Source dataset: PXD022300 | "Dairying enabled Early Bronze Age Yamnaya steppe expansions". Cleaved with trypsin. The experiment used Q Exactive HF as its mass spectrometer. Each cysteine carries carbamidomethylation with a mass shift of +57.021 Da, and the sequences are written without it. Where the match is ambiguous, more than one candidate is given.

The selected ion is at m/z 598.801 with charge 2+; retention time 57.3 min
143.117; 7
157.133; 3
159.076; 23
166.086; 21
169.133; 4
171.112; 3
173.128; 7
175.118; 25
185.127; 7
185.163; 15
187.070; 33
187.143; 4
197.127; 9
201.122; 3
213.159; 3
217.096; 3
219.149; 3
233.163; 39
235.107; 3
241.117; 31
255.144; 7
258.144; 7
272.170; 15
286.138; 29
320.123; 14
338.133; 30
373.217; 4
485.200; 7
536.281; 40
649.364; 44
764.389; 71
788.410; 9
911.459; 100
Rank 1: DAVFDIYTPR [99%]
Modified residues: none
Chemical formula: C55H81N13O17
Calculated monoisotopic mass: 1195.5873 Da
Share of listed intensity explained: 65%
Termini: one end was not made by the enzyme
Labelled peaks: 175.118 -> y1 | 272.170 -> y2 | 373.217 -> y3 | 536.281 -> y4 | 649.364 -> y5 | 764.389 -> y6 | 911.459 -> y7 | 187.070 -> b2 | 286.138 -> b3 | 255.144 -> y2-NH3 | 159.076 -> a2 | 258.144 -> a3 | 143.117 -> internal AV-CO | 171.112 -> internal AV